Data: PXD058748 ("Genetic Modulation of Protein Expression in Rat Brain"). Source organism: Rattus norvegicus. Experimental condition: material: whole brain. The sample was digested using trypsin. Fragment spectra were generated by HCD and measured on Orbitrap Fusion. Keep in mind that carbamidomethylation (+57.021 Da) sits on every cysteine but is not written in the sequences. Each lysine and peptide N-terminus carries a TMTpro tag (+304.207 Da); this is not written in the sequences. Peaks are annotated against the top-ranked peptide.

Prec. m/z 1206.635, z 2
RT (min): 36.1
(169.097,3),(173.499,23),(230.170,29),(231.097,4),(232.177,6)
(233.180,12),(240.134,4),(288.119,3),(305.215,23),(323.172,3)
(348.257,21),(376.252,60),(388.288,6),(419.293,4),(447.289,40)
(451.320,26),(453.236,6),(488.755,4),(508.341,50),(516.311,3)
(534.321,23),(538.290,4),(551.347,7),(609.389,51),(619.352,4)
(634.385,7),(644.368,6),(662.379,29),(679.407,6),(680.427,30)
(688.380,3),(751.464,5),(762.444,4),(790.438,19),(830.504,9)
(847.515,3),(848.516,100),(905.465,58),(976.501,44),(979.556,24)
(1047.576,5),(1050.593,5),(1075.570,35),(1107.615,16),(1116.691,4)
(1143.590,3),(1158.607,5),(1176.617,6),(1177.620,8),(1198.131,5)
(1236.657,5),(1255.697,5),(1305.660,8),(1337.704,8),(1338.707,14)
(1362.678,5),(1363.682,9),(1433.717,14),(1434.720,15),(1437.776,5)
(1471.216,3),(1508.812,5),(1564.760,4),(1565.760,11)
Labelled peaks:
- y1 +K, 451.320
- y2 +G, 508.341
- y3 +T, 609.389
- y4 +A, 680.427
- y5 +A, 751.464
- y6 +P, 848.516
- y7 +M, 979.556
- y8 +A, 1050.593
- y9 +G, 1107.615
- y10 +E, 1236.657
- y11 +T, 1337.704
- b1 +A, 376.252
- b2 +A, 447.289
- b3 +S, 534.321
- b4 +Q, 662.379
- b5 +Q, 790.438
- b6 +D, 905.465
- b7 +A, 976.501
- b8 +V, 1075.570
- b9 +T, 1176.617
- b10 +E, 1305.660
- b11 +G, 1362.678
- b12 +A, 1433.717
- b13 +M, 1564.760
- y6-H2O, 830.504
- b3-H2O, 516.311
- b4-H2O, 644.368
- b9-H2O, 1158.607
- a1, 348.257
- a2, 419.293
- a4, 634.385
- a5, 762.444
- a8, 1047.576
- precursor-NH3(2+), 1198.131
- PA internal, 169.097
- TE internal, 231.097
- PAA internal, 240.134
- TEG internal, 288.119
- whole tag, 305.215
- b9 13C, 1177.620
- b11 13C, 1363.682
- b12 13C, 1434.720
Likeliest peptide: AASQQDAVTEGAMPAATGK - 99%
Mods: only the fixed ones; Matched intensity: 83%; Cleavages seen: 18 of 18; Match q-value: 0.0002; Protein's organism: Rattus norvegicus; Observed mass: 2411.255 Da